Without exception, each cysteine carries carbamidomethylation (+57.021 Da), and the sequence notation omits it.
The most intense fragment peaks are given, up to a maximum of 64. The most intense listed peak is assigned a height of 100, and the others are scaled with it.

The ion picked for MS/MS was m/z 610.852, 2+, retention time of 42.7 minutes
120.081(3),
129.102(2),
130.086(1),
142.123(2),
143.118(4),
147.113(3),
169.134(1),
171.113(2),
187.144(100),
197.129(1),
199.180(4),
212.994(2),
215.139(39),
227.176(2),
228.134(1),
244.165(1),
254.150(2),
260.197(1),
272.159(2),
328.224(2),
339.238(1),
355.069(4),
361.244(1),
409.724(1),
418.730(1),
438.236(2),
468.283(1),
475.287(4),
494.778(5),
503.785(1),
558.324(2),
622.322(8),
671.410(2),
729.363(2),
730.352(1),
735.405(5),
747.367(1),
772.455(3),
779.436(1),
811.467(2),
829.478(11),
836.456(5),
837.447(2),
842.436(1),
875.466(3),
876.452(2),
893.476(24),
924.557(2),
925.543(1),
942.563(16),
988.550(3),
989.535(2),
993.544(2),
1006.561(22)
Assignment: TILGTIM[Oxidation]NTIK
Certainty: confident, 99%
Mods: oxidation on M7
Chemical formula: C53H97N13O17S
Calculated monoisotopic mass: 1219.6846 Da
Bond coverage: 9 of 10
Protein match: FK506-binding protein 15 (FKBP15, Q5T1M5)
Protein positions: 912-922
Organism: Homo sapiens
Precursor neutral mass: 1219.689 Da
Residues whose order the peaks leave open: T1-I2
Fragment ions:
  129.102 y1-H2O
  130.086 y1-NH3
  143.118 internal-LG-CO
  147.113 y1
  171.113 internal-LG
  187.144 a2
  197.129 b2-H2O
  199.180 internal-IL-CO
  215.139 b2
  227.176 internal-IL
  254.150 internal-LGT-H2O
  260.197 y2
  272.159 internal-LGT
  328.224 b3
  361.244 y3
  409.724 y7-H2O 2+
  418.730 y7 2+
  438.236 y8-H2O 2+
  468.283 b5-H2O
  475.287 y4
  494.778 y9-H2O 2+
  503.785 y9 2+
  558.324 y5-CH4SO
  622.322 y5
  671.410 y6-CH4SO
  735.405 y6
  772.455 y7-CH4SO
  829.478 y8-CH4SO
  836.456 y7
  842.436 b8-H2O
  875.466 y8-H2O
  876.452 y8-NH3
  893.476 y8
  942.563 y9-CH4SO
  988.550 y9-H2O
  989.535 y9-NH3
  1006.561 y9

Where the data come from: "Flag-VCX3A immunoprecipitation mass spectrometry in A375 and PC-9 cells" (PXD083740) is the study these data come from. The sample is from Homo sapiens. Experimental condition: material: nuclear extract; genotype: doxycycline-inducible 3xFlag-VCX3A; extract: anti-Flag immunoprecipitate. The peptides come from proteins digested with trypsin. How were the spectra acquired? On Q Exactive HF, using HCD.